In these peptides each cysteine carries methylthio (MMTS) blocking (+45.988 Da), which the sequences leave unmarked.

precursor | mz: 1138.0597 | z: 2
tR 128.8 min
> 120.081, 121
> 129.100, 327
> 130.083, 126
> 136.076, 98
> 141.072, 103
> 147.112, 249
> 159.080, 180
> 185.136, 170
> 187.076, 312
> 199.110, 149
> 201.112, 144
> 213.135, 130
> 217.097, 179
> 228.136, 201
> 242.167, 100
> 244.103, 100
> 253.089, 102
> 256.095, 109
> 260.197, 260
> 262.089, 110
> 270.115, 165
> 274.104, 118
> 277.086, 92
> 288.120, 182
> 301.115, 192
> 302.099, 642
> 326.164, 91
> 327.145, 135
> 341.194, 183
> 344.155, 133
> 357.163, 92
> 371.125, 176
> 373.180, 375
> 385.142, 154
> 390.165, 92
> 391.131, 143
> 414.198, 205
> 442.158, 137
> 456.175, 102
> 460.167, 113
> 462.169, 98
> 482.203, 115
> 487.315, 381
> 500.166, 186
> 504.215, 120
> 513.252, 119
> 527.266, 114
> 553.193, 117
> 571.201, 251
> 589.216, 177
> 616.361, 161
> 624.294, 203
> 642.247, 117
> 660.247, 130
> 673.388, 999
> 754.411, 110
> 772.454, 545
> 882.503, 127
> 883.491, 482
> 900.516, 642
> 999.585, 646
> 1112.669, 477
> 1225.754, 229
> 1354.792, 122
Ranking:
  ADDASEANM[Oxidation]ELLVQVGENLLK, probability 0.99
Modifications: oxidation on M9; Elemental formula: C95H159N25O37S; Calculated monoisotopic mass: 2274.1049 Da; Mass error: -0.0 ppm; Explained intensity: 58%; Bonds covered: 14 of 20; Neutral mass: 2274.105 Da; Residues whose order the peaks leave open: A1-D3, A4-S5, N8-M9, E17-L19
Matched peaks:
673.39	y6
999.59	y9
302.10	b3
900.52	y8
772.45	y7
883.49	y8-17
1112.67	y10
260.20	y2
571.20	b6-18
147.11	y1
1225.75	y11
414.20	int QVGE
228.14	int VQ
301.12	int GEN
288.12	int ASE
589.22	b6
616.36	y5
391.13	int NM[Oxidation]E
442.16	b5-18
660.25	b7
882.50	y8-18
1354.79	y12
504.22	int NM[Oxidation]EL
274.10	a3
460.17	b5
462.17	int EANM[Oxidation]
277.09	int M[Oxidation]E

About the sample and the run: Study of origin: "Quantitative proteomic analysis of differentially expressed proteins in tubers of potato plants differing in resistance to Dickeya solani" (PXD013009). Sample from Solanum tuberosum. Experimental condition: material: tuber tissue. Enzymatic digestion was performed using trypsin. Instrument for these spectra: Q Exactive.